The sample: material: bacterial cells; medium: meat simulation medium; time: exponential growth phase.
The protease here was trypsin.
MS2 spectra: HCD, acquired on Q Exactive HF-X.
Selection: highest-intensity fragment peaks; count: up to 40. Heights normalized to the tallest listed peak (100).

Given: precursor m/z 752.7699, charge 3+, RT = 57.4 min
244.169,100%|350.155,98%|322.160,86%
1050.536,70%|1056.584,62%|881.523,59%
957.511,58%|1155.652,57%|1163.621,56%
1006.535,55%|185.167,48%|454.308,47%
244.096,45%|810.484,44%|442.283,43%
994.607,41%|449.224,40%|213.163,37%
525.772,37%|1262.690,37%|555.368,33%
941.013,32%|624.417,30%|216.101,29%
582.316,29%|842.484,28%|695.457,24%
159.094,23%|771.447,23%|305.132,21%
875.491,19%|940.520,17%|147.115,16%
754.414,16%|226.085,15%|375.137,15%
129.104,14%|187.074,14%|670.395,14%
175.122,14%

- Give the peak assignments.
  147.115 = y1 +K; 244.169 = y2 +P; 454.308 = y4 +PI; 624.417 = y6 +GL; 695.457 = y7 +A; 810.484 = y8 +D; 881.523 = y9 +A; 994.607 = y10 +I; 213.163 = b2 +VL; 1050.536 = b10; 525.772 = b10++; 1163.621 = b11 +I; 582.316 = b11++; 1262.690 = b12 +V; 129.104 = y1-H2O; 185.167 = a2; 187.074 = int(AD); 216.101 = int(DQ-CO); 244.096 = int(DQ)

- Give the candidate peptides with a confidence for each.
  VLADLGHTDQIVIADAGLPIPK
Est. probability: 99%
Alternative assignments: -
Further peaks fit a co-eluting peptide: WYVVDATDIPLGR (2+, m/z 752.90): 175.122 = y1; 350.155 = b2; 442.283 = y4; 449.224 = b3; 555.368 = y5; 670.395 = y6; 771.447 = y7; 842.484 = y8; 957.511 = y9; 1056.584 = y10; 1155.652 = y11